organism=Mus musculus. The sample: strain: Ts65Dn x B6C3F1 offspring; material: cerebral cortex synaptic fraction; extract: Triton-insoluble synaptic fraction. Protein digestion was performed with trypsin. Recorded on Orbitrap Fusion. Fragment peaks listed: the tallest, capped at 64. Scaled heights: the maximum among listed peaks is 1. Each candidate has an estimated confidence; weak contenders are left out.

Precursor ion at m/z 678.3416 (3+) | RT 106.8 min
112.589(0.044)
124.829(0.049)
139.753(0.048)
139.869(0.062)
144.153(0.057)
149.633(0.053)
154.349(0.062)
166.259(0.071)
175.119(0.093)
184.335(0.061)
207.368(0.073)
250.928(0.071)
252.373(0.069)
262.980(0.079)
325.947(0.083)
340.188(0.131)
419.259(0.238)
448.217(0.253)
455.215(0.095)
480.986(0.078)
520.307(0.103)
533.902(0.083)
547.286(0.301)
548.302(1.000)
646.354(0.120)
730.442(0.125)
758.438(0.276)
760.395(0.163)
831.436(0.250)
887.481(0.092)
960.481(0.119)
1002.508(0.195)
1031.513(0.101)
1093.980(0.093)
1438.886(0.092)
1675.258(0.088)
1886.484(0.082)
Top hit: [+304.2071]-NEPLEDAEANVVGSER 0.99
Precursor error: -0.2 ppm; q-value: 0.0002; Precursor neutral mass: 2032.003 Da; Residues whose order the peaks leave open: P3-L4, G13-E15
Fragment ions: 175.119: y1+; 340.188: internal EPL; 419.259: b1+; 448.217: y4+; 455.215: internal PLED; 520.307: a2+; 547.286: y5+; 548.302: b2+; 646.354: y6+; 730.442: a4+; 758.438: b4+; 760.395: y7+; 831.436: y8+; 887.481: b5+; 960.481: y9+; 1002.508: b6+; 1031.513: y10+